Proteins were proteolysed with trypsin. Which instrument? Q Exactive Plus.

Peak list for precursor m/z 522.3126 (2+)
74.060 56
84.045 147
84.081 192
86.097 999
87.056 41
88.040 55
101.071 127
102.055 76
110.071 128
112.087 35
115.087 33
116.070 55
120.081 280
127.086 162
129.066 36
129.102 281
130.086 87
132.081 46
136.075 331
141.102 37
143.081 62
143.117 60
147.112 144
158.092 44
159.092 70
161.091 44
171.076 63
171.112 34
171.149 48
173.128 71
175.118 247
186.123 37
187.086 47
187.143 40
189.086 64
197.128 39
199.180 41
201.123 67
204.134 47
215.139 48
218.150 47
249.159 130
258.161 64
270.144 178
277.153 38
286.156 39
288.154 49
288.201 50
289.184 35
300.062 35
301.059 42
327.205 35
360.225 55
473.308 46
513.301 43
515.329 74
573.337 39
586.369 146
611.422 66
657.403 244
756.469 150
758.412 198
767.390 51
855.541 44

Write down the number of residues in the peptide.
A total of 11 residues.

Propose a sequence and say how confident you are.
1. STVVAAALVGR (prob. 99%)

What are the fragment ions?
74.06 imm T
86.10 imm L/I
112.09 imm R-17
158.09 y1-17
161.09 a2
171.08 b2-18
175.12 y1
189.09 b2
270.14 b3-18
288.15 b3
515.33 y5
586.37 y6
657.40 y7
756.47 y8
855.54 y9

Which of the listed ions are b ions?
b2 and b3.

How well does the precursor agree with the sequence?
Calculation gives m/z 522.3140, hence an error of -2.7 ppm.

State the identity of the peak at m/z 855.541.
The peak at m/z 855.541 is the ion y9, which here means the last 9 residues (VVAAALVGR), charge 1+.